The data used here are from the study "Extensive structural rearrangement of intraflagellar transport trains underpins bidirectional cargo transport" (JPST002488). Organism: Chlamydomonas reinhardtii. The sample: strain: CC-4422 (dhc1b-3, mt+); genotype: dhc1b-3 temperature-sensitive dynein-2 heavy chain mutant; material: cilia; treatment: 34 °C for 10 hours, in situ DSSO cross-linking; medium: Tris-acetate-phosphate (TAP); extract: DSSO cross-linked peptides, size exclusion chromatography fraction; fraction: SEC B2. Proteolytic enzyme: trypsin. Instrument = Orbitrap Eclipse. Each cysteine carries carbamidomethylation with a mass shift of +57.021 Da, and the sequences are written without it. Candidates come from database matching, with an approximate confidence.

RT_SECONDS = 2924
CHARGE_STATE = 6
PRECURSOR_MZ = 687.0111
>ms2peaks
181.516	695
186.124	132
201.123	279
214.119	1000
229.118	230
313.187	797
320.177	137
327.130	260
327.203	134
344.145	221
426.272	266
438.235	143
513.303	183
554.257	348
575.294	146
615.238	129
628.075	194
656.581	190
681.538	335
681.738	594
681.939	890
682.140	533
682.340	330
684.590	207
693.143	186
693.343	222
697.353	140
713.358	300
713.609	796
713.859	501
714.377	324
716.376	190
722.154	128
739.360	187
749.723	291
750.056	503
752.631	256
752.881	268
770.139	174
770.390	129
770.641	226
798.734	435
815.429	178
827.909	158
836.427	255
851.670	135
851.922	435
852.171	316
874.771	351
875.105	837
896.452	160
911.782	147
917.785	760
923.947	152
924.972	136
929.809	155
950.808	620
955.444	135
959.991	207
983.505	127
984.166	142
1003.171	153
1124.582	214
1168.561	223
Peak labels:
438.235  y3
575.294  y4
983.505  y8
959.991  y16++
749.723  y19+++
798.734  y20+++
836.427  y21+++
874.771  y22+++
917.785  y23+++
950.808  y24+++
214.119  b2
313.187  b3
426.272  b4
513.303  b5
714.377  b8
1168.561  b14
697.353  b8-NH3
186.124  a2
327.130  int. PGGD
327.203  int. NVL
344.145  int. VED
750.056  y19+++ iso1
875.105  y22+++ iso1
Leading candidate: VNVLSSGGPGGDAGVVEDLM[Oxidation]TQVAHLKDELEVTHAHYQK
ID confidence: 90%
Modifications: oxidation on M20
Molecular formula: C177H282N50O61S
Theoretical neutral mass: 4116.0222 Da
Precursor mass error: +0.2 ppm
Intensity explained: 43%
Bond coverage: 16 of 38
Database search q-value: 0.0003
From protein: Kinesin motor domain-containing protein (CHLRE_12g546100v5, A0A2K3D6I6)
Location: 425-463